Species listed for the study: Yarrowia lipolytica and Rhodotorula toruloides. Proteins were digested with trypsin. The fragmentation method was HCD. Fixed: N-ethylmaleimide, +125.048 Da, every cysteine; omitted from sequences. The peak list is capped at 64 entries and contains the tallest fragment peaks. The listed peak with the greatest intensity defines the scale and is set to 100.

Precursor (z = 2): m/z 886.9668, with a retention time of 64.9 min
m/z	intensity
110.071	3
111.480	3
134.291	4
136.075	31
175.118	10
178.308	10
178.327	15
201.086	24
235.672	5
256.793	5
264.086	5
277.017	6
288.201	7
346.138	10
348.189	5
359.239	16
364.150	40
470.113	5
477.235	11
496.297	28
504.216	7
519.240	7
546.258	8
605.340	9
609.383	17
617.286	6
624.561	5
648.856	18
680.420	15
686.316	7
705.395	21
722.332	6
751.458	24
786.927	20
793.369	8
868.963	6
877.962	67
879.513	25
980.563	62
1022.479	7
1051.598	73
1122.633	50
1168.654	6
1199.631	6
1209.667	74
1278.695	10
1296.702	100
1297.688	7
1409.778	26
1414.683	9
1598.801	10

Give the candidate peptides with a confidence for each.
EAYLSSAATQAALHALR 99%

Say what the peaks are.
* 110.071 = immonium H
* 136.075 = immonium Y
* 175.118 = y1
* 201.086 = b2
* 288.201 = y2
* 346.138 = b3-H2O
* 348.189 = int. AYL
* 359.239 = y3
* 364.150 = b3
* 477.235 = b4
* 496.297 = y4
* 546.258 = b5-H2O
* 605.340 = y12++
* 609.383 = y5
* 648.856 = y13++
* 680.420 = y6
* 705.395 = y14++
* 722.332 = b7
* 751.458 = y7
* 786.927 = y15++
* 793.369 = b8
* 877.962 = p-H2O++
* 879.513 = y8
* 980.563 = y9
* 1022.479 = b10
* 1051.598 = y10
* 1122.633 = y11
* 1209.667 = y12
* 1278.695 = y13-H2O
* 1296.702 = y13
* 1409.778 = y14
* 1414.683 = b14
* 1598.801 = b16

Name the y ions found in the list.
y1, y2, y3, y4, y5, y6, y7, y8, y9, y10, y11, y12, y13, y14 and y15.

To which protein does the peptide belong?
BY PROTMAP: gi|647402794|emb|CDR48995.1| RHTO0S22e00870g1_1 [Rhodosporidium toruloides] (FGENESH: predicted gene_15.176, A0A0K3CN26, Rhodotorula toruloides), residues 253 to 269.

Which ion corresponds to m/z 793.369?
The peak at m/z 793.369 belongs to b8, i.e. the first 8 residues (EAYLSSAA), charge 1+.